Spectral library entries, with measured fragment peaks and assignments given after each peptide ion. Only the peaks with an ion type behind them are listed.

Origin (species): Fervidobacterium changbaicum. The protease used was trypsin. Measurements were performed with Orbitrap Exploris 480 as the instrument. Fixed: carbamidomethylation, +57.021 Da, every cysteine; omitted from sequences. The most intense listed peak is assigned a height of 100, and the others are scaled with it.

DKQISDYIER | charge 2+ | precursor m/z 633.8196
136.076/12 (Y immonium); 175.118/38 (y1+); 214.155/11 (int. QI-CO);
226.118/53 (b2-H2O+); 227.101/8 (b2-NH3+); 242.150/8 (int. QI);
244.128/34 (b2+); 354.176/14 (b3-H2O+); 370.244/9 (int. KQI);
372.187/44 (b3+); 485.273/7 (b4+); 503.249/9 (y8-H2O++);
580.309/39 (y4+); 695.330/13 (y5+); 782.365/98 (y6+);
895.448/100 (y7+); 1005.506/9 (y8-H2O+); 1006.488/31 (y8-NH3+);
1023.514/66 (y8+)
Assignment confidence: confident

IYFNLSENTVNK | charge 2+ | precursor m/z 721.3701
120.081/100 (F immonium); 129.102/45 (y1-H2O+); 136.076/86 (Y immonium);
147.113/17 (y1+); 201.124/10 (int. LS); 216.097/11 (int. NT);
244.129/50 (y2-NH3+); 249.159/94 (a2+); 261.157/44 (y2+);
262.117/16 (int. FN); 277.154/43 (b2+); 704.354/13 (y6+);
791.391/34 (y7+); 904.473/21 (y8+); 1018.523/24 (y9+);
1165.580/29 (y10+)
Assignment confidence: confident

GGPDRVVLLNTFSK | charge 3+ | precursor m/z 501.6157
120.081/100 (F immonium); 129.102/69 (y1-H2O+); 130.086/21 (y1-NH3+);
147.113/54 (y1+); 234.145/40 (y2+); 270.109/22 (int. GPD);
381.213/29 (y3+); 482.264/31 (y4+); 582.304/41 (b6+);
596.304/84 (y5+); 680.412/22 (int. PDRVVL); 681.364/72 (b7+);
709.387/74 (y6+); 794.452/62 (b8+); 822.463/44 (y7+)
Assignment confidence: confident

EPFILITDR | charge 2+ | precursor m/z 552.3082
120.081/100 (F immonium); 158.092/6 (y1-NH3+); 175.119/47 (y1+);
199.108/4 (a2+); 199.180/5 (int. IL-CO); 209.092/14 (b2-H2O+);
217.134/5 (int. PF-CO); 227.175/5 (int. IL); 233.165/50 (int. FI-CO);
245.128/7 (int. PF); 261.160/6 (int. FI); 290.145/4 (y2+);
356.158/7 (b3-H2O+); 374.167/8 (b3+); 391.193/25 (y3+);
469.248/11 (b4-H2O+); 504.278/56 (y4+); 617.361/97 (y5+);
730.445/24 (y6+); 877.518/23 (y7+)
Assignment confidence: confident

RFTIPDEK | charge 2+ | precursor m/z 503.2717
120.080/7 (F immonium); 129.102/69 (y1-H2O+); 130.086/27 (y1-NH3+);
147.113/38 (y1+); 258.144/60 (y2-H2O+); 276.155/36 (y2+);
405.222/9 (b3+); 488.235/14 (y4+); 490.313/20 (a4+);
518.307/29 (b4+); 713.358/11 (b6-NH3+); 730.386/100 (b6+);
831.427/13 (y7-H2O+); 859.426/16 (b7+)
Assignment confidence: confident